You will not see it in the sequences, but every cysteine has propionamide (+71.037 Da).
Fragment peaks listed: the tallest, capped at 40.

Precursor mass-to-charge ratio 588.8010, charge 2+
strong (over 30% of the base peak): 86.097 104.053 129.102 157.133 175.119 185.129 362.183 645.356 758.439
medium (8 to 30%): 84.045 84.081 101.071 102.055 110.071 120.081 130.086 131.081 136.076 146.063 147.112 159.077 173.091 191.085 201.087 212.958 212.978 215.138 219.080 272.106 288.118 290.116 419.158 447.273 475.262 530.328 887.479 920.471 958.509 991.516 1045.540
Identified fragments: y(1) +R (175.119), y(4) +EII (530.328), y(5) +N(deam) (645.356), y(6) +I (758.439), y(7) +E (887.479), y(8) +A (958.509), y(9) +S (1045.540), b(2) +MS (219.080), b(3) +A (290.116), b(4) +E (419.158), b(3)-H2O (272.106), a(2) (191.085), SA-CO internal (131.081), SA internal (159.077), AE-CO internal (173.091), AE internal (201.087), SAE internal (288.118), Imm-E-H2O (84.045), Imm-L/I (86.097), Imm-E (102.055), Imm-M (104.053)
Potential peptides:
1. MSAEIN(deam)EIIR (confidence 99%)
Modifications: deamidation on N6; Theoretical neutral mass: 1175.5856 Da; Error: +1.5 ppm; Share of listed intensity explained: 60%; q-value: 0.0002; From protein: Vinculin (VCL, A0ABI0NNT6); Residues: 237-246; Precursor neutral mass: 1175.587 Da

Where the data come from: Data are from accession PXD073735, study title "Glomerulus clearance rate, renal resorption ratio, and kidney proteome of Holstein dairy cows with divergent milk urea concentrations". The material is from Bos taurus. Sample conditions: strain: German Holstein; material: kidney cortex and medulla; medium: total mixed ration, 15% crude protein. The proteins underwent trypsin digestion. MS instrument: Q Exactive HF.